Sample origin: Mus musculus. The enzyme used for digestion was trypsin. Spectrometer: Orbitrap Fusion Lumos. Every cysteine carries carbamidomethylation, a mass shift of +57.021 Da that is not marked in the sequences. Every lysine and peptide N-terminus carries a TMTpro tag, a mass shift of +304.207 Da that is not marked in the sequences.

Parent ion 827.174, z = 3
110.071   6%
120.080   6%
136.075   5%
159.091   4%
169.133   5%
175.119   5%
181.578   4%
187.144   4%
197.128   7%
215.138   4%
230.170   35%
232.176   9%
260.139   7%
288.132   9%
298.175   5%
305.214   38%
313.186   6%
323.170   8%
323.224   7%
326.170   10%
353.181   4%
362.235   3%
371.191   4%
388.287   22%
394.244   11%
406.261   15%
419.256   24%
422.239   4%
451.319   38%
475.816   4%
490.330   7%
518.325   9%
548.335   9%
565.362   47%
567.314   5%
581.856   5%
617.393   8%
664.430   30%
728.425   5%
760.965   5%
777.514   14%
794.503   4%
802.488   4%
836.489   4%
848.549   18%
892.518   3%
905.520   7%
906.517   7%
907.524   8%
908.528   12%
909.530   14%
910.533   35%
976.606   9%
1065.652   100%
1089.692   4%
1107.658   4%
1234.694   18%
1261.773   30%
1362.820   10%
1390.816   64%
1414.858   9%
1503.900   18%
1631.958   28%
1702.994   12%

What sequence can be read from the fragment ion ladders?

The 3+ precursor ion, m/z 827.174, has neutral mass 2478.500 Da.

y ions read from the C-terminal end; the starting point is water plus a proton (19.018):
y1 451.319: +432.301 = K(+304.21)
y2 565.362: +114.043 = N
y3 664.430: +99.068 = V
y4 777.514: +113.084 = L/I
y5 848.549: +71.035 = A
y6 976.606: +128.057 = Q
y7 1089.692: +113.086 = L/I
y 1414.858: +325.166 = an unresolved gap
From the last y ion to the whole peptide (MH+): 1064.65 = an unresolved gap

b series read N-terminus first; origin at a proton (1.007):
b1 419.256: +418.249 = N with the terminal +304.21
b2 518.325: +99.069 = V
b4 1065.652: +547.327 = a gap that fits D + K(+304.21) (order open)
b6 1261.773: +196.121 = a gap that fits P + V (order open)
b7 1390.816: +129.043 = E
b8 1503.900: +113.084 = L/I
b9 1631.958: +128.058 = Q
b10 1702.994: +71.036 = A

Together the steps give NV[547.327][196.121]ELQALVNK, with each open stretch written as its mass. Read L as L or I.

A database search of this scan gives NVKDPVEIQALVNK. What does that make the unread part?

The gap of 547.327 is K[TMTpro]D, calculated 547.329.
The gap of 196.121 is PV, calculated 196.121.
Peptide mass: 2478.499 Da (calculated).

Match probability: 99%
Ion assignments: 169.133 -> PV-CO internal; 197.128 -> PV internal; 305.214 -> tag ion; 313.186 -> IQA internal; 326.170 -> PVE internal; 353.181 -> EIQ-H2O internal; 371.191 -> EIQ internal; 419.256 -> b1; 451.319 -> y1; 475.816 -> b3 2+; 490.330 -> a2; 518.325 -> b2; 548.335 -> y2-NH3; 565.362 -> y2; 567.314 -> PVEIQ internal; 581.856 -> b5 2+; 664.430 -> y3; 777.514 -> y4; 848.549 -> y5; 976.606 -> y6; 1065.652 -> b4; 1089.692 -> y7; 1261.773 -> b6; 1362.820 -> a7; 1390.816 -> b7; 1414.858 -> y10; 1503.900 -> b8; 1631.958 -> b9; 1702.994 -> b10